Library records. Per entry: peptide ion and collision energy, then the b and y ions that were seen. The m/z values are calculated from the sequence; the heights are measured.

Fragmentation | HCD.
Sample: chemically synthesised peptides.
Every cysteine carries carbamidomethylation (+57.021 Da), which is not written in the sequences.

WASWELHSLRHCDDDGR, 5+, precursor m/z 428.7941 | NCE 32
175.119 (13) y1
232.140 (100) y2
258.124 (3) b2
345.156 (4) b3
347.167 (40) y3
369.130 (2) y6++
410.848 (4) y10+++
437.659 (4) y7++
456.534 (52) y11+++
462.194 (24) y4
494.229 (11) y12+++
515.710 (5) y8++
531.235 (23) b4
537.243 (10) y13+++
572.252 (17) y9++
577.221 (11) y5
599.269 (7) y14+++
615.768 (74) y10++
628.280 (7) y15+++
684.297 (36) y11++
737.252 (8) y6
740.839 (17) y12++
805.360 (19) y13++
874.311 (5) y7

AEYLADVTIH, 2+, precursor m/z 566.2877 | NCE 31
156.077 (67) y1
201.087 (85) b2
269.161 (24) y2
364.150 (62) b3
370.208 (23) y3
384.716 (2) y7++
466.248 (6) y8++
469.277 (18) y4
477.234 (5) b4
548.271 (2) b5
584.304 (34) y5
655.341 (100) y6
768.425 (46) y7
931.488 (36) y8

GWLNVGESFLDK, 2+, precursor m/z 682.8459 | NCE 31
147.113 (4) y1
244.108 (100) b2
262.140 (13) y2
357.192 (12) b3
375.224 (11) y3
471.235 (6) b4
522.292 (7) y4
570.303 (8) b5
609.324 (20) y5
738.367 (8) y6
795.388 (89) y7
894.457 (33) y8
1008.500 (62) y9
1103.552 (1) b10
1121.584 (30) y10

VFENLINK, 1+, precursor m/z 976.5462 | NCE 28
247.144 (17) b2
261.156 (34) y2
374.240 (37) y3
376.187 (11) b3
487.324 (15) y4
490.230 (37) b4
601.367 (26) y5
603.314 (100) b5
716.398 (32) b6
730.409 (21) y6
877.478 (6) y7

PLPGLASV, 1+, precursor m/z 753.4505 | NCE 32
205.118 (3) y2
211.144 (7) b2
276.155 (2) y3
365.218 (8) b4
389.239 (1) y4
446.261 (1) y5
478.302 (8) b5
543.314 (100) y6
549.340 (9) b6
636.372 (3) b7
656.398 (5) y7